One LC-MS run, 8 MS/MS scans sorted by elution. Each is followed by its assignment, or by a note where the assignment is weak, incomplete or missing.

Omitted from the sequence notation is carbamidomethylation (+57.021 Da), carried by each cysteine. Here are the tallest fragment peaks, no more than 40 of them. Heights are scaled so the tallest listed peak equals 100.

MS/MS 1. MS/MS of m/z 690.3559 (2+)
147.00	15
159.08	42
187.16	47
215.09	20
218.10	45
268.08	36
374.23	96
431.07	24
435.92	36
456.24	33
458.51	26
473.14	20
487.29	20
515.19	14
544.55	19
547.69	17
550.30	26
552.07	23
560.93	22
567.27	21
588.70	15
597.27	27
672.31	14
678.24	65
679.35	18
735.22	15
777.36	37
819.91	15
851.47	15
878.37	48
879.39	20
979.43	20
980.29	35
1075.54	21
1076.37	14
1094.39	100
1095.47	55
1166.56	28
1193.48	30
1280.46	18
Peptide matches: {"VSVN(deam)TTVQSTGASK": 0.98}
Ions assigned:
m/z 147.00: y1
m/z 159.08: a2
m/z 187.16: b2
m/z 268.08: b3-H2O
m/z 547.69: y11 2+
m/z 550.30: y6
m/z 597.27: y12 2+
m/z 678.24: y7
m/z 679.35: y7 isotope
m/z 777.36: y8
m/z 878.37: y9
m/z 879.39: y9 isotope
m/z 979.43: y10
m/z 1075.54: b11
m/z 1076.37: b11 isotope
m/z 1094.39: y11
m/z 1095.47: y11 isotope
m/z 1193.48: y12
m/z 1280.46: y13

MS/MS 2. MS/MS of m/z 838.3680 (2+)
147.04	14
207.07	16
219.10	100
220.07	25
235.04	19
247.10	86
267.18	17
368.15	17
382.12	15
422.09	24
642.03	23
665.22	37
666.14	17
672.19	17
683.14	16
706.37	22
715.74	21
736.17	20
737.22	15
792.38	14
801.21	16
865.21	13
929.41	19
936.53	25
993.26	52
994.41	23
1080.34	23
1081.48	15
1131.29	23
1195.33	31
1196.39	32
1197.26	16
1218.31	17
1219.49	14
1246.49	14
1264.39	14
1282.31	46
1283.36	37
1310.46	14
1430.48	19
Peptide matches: {"VFFSN(deam)SGAEANEGAM(ox)K": 0.90}
Ions assigned:
m/z 147.04: y1
m/z 219.10: a2
m/z 247.10: b2
m/z 422.09: y4
m/z 665.22: y6
m/z 683.14: b6
m/z 706.37: y14-H2O 2+
m/z 715.74: y14 2+
m/z 736.17: y7
m/z 865.21: y8
m/z 993.26: y10
m/z 994.41: y10 isotope
m/z 1080.34: y11
m/z 1081.48: y11 isotope
m/z 1195.33: y12
m/z 1264.39: y13-H2O
m/z 1282.31: y13
m/z 1283.36: y13 isotope

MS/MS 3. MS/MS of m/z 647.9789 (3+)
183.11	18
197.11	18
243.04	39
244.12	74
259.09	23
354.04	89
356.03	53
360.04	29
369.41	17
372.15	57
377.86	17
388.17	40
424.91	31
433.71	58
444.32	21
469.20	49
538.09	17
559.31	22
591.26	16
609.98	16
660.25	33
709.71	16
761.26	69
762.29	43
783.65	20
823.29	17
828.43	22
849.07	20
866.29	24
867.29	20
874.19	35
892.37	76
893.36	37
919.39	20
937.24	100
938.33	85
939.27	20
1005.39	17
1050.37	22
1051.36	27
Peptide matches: {"DN(deam)GHIAEQAIMTTDTVPK": 0.95}
Ions assigned:
m/z 244.12: y2
m/z 433.71: b8 2+
m/z 444.32: y4
m/z 469.20: b9 2+
m/z 538.09: b5
m/z 559.31: y5
m/z 591.26: b11 2+ or b6-H2O
m/z 660.25: y6
m/z 761.26: y7
m/z 762.29: y7 isotope
m/z 866.29: b8
m/z 892.37: y8
m/z 893.36: y8 isotope
m/z 919.39: b9-H2O
m/z 937.24: b9
m/z 1005.39: y9
m/z 1050.37: b10

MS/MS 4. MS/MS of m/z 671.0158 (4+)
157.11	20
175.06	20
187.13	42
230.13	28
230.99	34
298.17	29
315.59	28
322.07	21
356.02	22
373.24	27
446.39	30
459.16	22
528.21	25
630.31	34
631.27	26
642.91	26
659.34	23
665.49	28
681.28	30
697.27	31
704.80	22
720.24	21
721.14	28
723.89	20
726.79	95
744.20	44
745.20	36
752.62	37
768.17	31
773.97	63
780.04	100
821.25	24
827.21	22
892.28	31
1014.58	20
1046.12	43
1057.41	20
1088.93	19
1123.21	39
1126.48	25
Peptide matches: {"DDICSGYETHGEFDYFN(deam)GNHM(ox)R": 0.85, "DDICSGYETHGEFDYFNGN(deam)HM(ox)R": 0.10}
Positional isomers that this scan does not fully resolve.
Ions assigned (best match):
m/z 157.11: y1-H2O
m/z 175.06: y1
m/z 230.13: y3 2+
m/z 230.99: b2
m/z 315.59: y5 2+
m/z 322.07: y2
m/z 373.24: y6 2+
m/z 459.16: y3
m/z 528.21: y8 2+
m/z 630.31: y5
m/z 659.34: y10 2+
m/z 723.89: y11 2+
m/z 726.79: y18 3+
m/z 752.62: y12 2+
m/z 780.04: y19 3+
m/z 821.25: y13 2+
m/z 892.28: y7
m/z 1046.12: y17 2+

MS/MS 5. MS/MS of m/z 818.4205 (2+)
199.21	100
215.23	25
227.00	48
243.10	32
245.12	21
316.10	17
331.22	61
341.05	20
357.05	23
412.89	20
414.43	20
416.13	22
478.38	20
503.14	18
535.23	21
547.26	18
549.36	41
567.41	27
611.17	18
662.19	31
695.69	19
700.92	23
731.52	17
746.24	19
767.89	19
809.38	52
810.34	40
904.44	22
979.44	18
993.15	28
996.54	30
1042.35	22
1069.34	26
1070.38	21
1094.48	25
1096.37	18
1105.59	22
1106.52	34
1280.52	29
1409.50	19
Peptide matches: {"LIEGEN(deam)GLFIAM(ox)PSK": 0.98}
Ions assigned:
m/z 199.21: a2
m/z 227.00: b2
m/z 331.22: y3
m/z 478.38: y4
m/z 549.36: y5
m/z 662.19: y6
m/z 904.44: y8-H2O
m/z 979.44: y9
m/z 1069.34: b10-H2O
m/z 1070.38: b10-H2O isotope
m/z 1094.48: y10
m/z 1280.52: y12
m/z 1409.50: y13

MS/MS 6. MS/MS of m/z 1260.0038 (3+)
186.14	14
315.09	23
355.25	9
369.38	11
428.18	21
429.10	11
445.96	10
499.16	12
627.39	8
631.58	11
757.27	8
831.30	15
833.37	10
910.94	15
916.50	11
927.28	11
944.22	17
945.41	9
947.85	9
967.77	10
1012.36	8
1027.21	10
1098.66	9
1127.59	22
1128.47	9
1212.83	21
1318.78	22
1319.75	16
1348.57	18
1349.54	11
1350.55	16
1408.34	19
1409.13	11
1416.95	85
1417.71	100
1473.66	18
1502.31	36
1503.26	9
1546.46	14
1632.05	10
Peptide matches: {"NAELAQM(ox)GIPVIVGIYGTNPAGGGYHSISPTILIAHK at M+2": 0.90}
Ions assigned:
m/z 186.14: b2
m/z 315.09: b3
m/z 355.25: y3
m/z 428.18: b4
m/z 499.16: b5
m/z 627.39: b6 or b12 2+
m/z 757.27: b7-NH3
m/z 831.30: b8
m/z 916.50: a9
m/z 927.28: b9-NH3
m/z 1127.59: y22 2+
m/z 1212.83: y24 2+
m/z 1318.78: y26 2+
m/z 1416.95: y28 2+
m/z 1473.66: y29 2+
m/z 1502.31: y30 2+

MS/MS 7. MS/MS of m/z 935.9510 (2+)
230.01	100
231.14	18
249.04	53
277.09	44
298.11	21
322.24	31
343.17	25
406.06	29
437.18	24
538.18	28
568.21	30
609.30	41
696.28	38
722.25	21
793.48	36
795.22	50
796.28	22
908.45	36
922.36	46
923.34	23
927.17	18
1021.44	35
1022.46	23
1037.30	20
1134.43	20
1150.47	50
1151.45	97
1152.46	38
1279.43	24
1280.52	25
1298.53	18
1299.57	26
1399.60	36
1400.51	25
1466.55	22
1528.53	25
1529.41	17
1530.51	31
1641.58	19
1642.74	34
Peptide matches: {"TQLETFNEIVQMN(deam)RF": 0.98}
Ions assigned:
m/z 230.01: b2
m/z 322.24: y2
m/z 343.17: b3
m/z 437.18: y3
m/z 568.21: y4
m/z 696.28: y5
m/z 795.22: y6
m/z 796.28: y6 isotope
m/z 908.45: y7
m/z 927.17: precursor-H2O 2+
m/z 1037.30: y8
m/z 1134.43: y9-NH3
m/z 1151.45: y9
m/z 1152.46: y9 isotope
m/z 1280.52: y10-H2O
m/z 1298.53: y10
m/z 1399.60: y11
m/z 1400.51: y11 isotope
m/z 1528.53: y12
m/z 1529.41: y12 isotope
m/z 1641.58: y13

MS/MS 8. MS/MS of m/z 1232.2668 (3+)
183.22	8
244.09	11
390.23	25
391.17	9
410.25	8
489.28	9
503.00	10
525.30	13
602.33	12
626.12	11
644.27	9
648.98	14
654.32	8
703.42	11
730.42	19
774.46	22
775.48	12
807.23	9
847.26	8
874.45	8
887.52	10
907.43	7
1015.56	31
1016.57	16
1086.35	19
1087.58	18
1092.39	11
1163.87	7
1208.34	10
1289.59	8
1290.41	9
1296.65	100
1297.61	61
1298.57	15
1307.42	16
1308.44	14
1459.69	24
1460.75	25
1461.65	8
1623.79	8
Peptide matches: {"AATEGLTN(deam)DGNYVFASGGTSGTYYPLAGAIATLVNEK": 0.65, "AATEGLTNDGN(deam)YVFASGGTSGTYYPLAGAIATLVNEK": 0.20, "anything else": 0.15}
Positional isomers that this scan does not fully resolve.
Ions assigned (best match):
m/z 244.09: b3
m/z 390.23: y3
m/z 391.17: y3 isotope
m/z 489.28: y4
m/z 525.30: b6-H2O
m/z 602.33: y5
m/z 644.27: b7
m/z 648.98: y13 2+
m/z 654.32: b13 2+
m/z 703.42: y6
m/z 730.42: y14 2+
m/z 774.46: y7
m/z 775.48: y7 isotope
m/z 874.45: b9
m/z 887.52: y8
m/z 1015.56: y10
m/z 1016.57: y10 isotope
m/z 1086.35: y11
m/z 1208.34: b12
m/z 1289.59: b13-H2O
m/z 1290.41: b13-NH3
m/z 1296.65: y13
m/z 1297.61: y13 isotope
m/z 1307.42: b13
m/z 1308.44: b13 isotope
m/z 1459.69: y14

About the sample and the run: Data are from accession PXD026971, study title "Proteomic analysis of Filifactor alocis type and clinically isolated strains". The sample was sourced from Filifactor alocis. The study compares the whole proteomes of a Filifactor alocis reference strain and nine clinical oral isolates by label-free quantification, in triplicate cultures per strain. Strains carrying the RTX toxin gene ftxA are compared with strains lacking it. Sample conditions: material: cells; medium: fastidious anaerobe agar; time: 3 days; extract: tryptic digest (PreOmics iST). The proteins were cleaved with trypsin. MS/MS on Orbitrap Fusion, fragmentation by HCD. Fragment m/z values are accurate only to about 0.5.